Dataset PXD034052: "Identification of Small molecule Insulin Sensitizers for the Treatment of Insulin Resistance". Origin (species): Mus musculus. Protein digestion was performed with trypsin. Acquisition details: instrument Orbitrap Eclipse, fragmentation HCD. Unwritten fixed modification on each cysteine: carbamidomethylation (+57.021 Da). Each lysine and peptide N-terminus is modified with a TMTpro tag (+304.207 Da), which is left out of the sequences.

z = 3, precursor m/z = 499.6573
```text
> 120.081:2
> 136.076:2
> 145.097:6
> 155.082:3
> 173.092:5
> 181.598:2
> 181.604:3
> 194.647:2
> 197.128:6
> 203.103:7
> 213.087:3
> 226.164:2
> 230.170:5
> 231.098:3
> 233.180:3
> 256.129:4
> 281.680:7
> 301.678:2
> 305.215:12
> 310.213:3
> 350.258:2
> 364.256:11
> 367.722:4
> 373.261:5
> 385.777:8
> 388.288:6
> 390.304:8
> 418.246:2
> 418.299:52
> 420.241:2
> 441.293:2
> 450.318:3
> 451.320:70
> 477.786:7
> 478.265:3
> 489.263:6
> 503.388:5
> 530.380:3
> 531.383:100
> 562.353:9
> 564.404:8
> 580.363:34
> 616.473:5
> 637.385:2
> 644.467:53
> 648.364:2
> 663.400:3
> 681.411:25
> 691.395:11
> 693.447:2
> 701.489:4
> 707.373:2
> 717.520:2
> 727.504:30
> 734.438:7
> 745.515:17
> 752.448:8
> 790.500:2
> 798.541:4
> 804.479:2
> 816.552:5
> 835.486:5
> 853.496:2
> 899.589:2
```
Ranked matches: {"LLLTATEK": 0.99}
Molecular formula: C56[13C]14H123N11[15N]4O19 | Monoisotopic mass: 1495.9471 Da | Explained intensity: 80% | From protein: tRNA methyltransferase 10 homolog C (Trmt10c, Q3UFY8) | Species: Mus musculus | Neutral mass: 1495.950 Da
Assignments: 451.320 = y1; 226.164 = y1++; 580.363 = y2; 681.411 = y3; 752.448 = y4; 853.496 = y5; 418.299 = b1; 531.383 = b2; 644.467 = b3; 745.515 = b4; 816.552 = b5; 562.353 = y2-H2O; 281.680 = y2-H2O++; 663.400 = y3-H2O; 734.438 = y4-H2O; 367.722 = y4-H2O++; 835.486 = y5-H2O; 418.246 = y5-H2O++; 727.504 = b4-H2O; 798.541 = b5-H2O; 899.589 = b6-H2O; 390.304 = a1; 503.388 = a2; 616.473 = a3; 717.520 = a4; 145.097 = int. TA-CO; 155.082 = int. TA-H2O; 173.092 = int. TA; 203.103 = int. TE-CO; 213.087 = int. TE-H2O; 231.098 = int. TE; 305.215 = tag ion